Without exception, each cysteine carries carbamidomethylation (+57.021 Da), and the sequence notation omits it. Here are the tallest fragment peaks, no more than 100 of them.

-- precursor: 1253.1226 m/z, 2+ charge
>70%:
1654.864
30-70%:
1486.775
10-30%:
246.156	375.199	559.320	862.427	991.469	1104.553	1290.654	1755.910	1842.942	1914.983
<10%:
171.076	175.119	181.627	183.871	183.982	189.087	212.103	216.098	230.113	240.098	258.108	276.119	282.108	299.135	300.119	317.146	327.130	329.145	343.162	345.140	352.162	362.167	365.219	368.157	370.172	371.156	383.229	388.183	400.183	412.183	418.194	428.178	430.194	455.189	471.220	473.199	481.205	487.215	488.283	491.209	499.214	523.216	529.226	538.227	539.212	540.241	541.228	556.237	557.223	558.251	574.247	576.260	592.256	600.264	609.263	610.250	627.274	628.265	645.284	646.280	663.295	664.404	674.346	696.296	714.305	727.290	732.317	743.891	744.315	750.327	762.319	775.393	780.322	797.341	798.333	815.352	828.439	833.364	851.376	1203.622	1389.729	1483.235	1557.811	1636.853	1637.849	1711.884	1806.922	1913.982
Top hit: SSTSQTASTPAPVSVIESTDAIEAR 99%
Modifications: none | Chemical formula: C103H173N29O43 | Monoisotopic mass: 2504.2242 Da | Error: +2.6 ppm | Explained intensity: 75% | Observed mass: 2504.231 Da
Matched peaks: 175.119 is y1 +R; 246.156 is y2 +A; 375.199 is y3 +E; 488.283 is y4 +I; 559.320 is y5 +A; 674.346 is y6 +D; 775.393 is y7 +T; 862.427 is y8 +S; 991.469 is y9 +E; 1104.553 is y10 +I; 1203.622 is y11 +V; 1290.654 is y12 +S; 1389.729 is y13 +V; 1486.775 is y14 +P; 743.891 is y14^2; 1557.811 is y15 +A; 1654.864 is y16 +P; 1755.910 is y17 +T; 1842.942 is y18 +S; 1913.982 is y19 +A; 276.119 is b3 +SST; 491.209 is b5 +SQ; 592.256 is b6 +T; 663.295 is b7 +A; 750.327 is b8 +S; 851.376 is b9 +T; 1636.853 is y16-18; 1637.849 is y16-17; 258.108 is b3-18; 345.140 is b4-18; 473.199 is b5-18; 574.247 is b6-18; 645.284 is b7-18; 732.317 is b8-18; 833.364 is b9-18; 171.076 is int. ST-18; 189.087 is int. ST; 212.103 is int. QT-18; 216.098 is int. SQ; 230.113 is int. QT; 299.135 is int. TSQ-18; 317.146 is int. TSQ; 365.219 is int. PAPV; 383.229 is int. PVSV; 388.183 is int. SQTA; 418.194 is int. TSQT; 1914.983 is y19 13C

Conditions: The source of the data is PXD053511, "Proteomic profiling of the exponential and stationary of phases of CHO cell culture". The biological material was derived from Cricetulus griseus. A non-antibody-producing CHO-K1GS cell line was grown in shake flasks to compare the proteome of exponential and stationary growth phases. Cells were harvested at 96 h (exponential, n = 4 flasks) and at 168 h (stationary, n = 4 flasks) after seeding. The protease used was trypsin. Acquired on Orbitrap Eclipse with HCD.